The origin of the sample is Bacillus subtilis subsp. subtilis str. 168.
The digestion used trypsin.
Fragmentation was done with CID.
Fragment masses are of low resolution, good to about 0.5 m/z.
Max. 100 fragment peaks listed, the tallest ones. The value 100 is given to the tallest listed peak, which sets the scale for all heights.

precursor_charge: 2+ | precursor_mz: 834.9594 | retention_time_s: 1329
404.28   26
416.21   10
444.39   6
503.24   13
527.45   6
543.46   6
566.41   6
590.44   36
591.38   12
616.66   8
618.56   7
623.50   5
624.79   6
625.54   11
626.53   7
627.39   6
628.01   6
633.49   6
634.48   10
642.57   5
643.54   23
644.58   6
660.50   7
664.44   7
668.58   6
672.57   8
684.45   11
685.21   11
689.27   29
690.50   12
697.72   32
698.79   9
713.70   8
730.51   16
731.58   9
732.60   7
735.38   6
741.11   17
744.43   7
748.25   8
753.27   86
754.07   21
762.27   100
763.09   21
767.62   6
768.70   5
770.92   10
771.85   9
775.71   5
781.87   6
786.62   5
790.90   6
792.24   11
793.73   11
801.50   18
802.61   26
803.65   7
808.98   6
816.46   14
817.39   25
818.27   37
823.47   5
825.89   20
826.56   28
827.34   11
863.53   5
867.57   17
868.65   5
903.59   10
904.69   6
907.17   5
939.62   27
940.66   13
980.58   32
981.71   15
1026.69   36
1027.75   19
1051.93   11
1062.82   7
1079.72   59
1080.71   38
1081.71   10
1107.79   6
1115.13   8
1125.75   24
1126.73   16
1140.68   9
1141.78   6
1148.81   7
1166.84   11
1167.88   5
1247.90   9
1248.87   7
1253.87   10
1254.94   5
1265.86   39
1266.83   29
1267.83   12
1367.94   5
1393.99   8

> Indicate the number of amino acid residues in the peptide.
15 residues long.

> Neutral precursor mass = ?
1667.904 Da, from (m/z − 1.00728) × 2.

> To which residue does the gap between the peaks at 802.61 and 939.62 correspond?
A residue mass of 137.06, that of histidine (H), matches the observed gap of 137.01.

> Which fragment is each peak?
404.28 -> y3 | 590.44 -> y5 | 802.61 -> y7 | 939.62 -> y8 | 1026.69 -> y9 | 1125.75 -> y10 | 1253.87 -> y11 | 1367.94 -> y12 | 684.45 -> y12^2+ | 741.11 -> y13^2+ | 416.21 -> b4 | 643.54 -> b6 | 730.51 -> b7 | 867.57 -> b8 | 980.58 -> b9 | 1079.72 -> b10 | 1166.84 -> b11 | 1265.86 -> b12 | 1393.99 -> b13 | 697.72 -> b13^2+ | 762.27 -> b14^2+ | 672.57 -> y6-NH3 | 1107.79 -> y10-H2O | 527.45 -> b5-NH3 | 625.54 -> b6-H2O | 1148.81 -> b11-H2O | 1247.90 -> b12-H2O | 591.38 -> y5 13C | 644.58 -> b6 13C | 731.58 -> b7 13C | 803.65 -> y7 13C | 868.65 -> b8 13C | 940.66 -> y8 13C | 981.71 -> b9 13C | 1027.75 -> y9 13C | 1080.71 -> b10 13C | 1126.73 -> y10 13C | 1167.88 -> b11 13C | 1254.94 -> y11 13C | 1266.83 -> b12 13C

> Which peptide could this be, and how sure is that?
1) GMINKVSHLVSVKEQ, probability 0.99

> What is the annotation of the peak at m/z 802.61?
For m/z 802.61, the assignment is y7: the last 7 residues (LVSVKEQ), charge 1+.